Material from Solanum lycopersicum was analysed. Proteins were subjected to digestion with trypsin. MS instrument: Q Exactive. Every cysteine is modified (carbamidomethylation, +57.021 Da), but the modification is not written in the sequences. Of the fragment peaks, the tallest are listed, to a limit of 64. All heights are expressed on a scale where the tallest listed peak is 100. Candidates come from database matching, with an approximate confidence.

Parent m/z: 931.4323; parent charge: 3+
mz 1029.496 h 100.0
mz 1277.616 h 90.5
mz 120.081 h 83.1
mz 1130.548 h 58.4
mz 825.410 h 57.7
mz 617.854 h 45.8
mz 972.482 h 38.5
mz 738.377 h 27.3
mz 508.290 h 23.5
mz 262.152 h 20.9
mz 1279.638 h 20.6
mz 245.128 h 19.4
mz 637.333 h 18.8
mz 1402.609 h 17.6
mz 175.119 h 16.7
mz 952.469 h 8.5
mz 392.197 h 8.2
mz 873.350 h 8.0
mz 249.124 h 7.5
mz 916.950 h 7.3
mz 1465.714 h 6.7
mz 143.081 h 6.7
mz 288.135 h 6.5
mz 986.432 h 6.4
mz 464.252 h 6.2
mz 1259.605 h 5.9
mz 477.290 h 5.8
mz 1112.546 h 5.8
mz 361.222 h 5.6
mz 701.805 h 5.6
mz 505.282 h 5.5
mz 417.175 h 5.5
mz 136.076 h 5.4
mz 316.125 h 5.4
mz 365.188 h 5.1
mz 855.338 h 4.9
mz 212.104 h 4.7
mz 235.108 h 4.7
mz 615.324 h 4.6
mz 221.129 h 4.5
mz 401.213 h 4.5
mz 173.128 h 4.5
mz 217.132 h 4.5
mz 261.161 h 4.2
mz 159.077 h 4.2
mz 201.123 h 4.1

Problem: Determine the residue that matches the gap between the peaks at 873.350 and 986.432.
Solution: The difference is 113.082, which corresponds to leucine or isoleucine (L/I), residue mass 113.084.

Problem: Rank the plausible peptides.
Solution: AGSFTDMYLTGSNGIFTGFSTEFVSR
P(correct): 99%

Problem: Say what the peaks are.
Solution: 175.119 = y1, 262.152 = y2, 361.222 = y3, 508.290 = y4, 637.333 = y5, 738.377 = y6, 825.410 = y7, 972.482 = y8, 1029.496 = y9, 1130.548 = y10, 1277.616 = y11, 873.350 = b8, 986.432 = b9, 1402.609 = b14, 245.128 = y2-NH3, 1112.546 = y10-H2O, 1259.605 = y11-H2O, 855.338 = b8-H2O, 159.077 = TG internal, 221.129 = FT-CO internal, 235.108 = SF internal, 249.124 = FT internal, 261.161 = IF internal, 316.125 = GSNG internal, 120.081 = imm(F), 136.076 = imm(Y)

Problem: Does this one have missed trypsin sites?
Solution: The peptide contains none.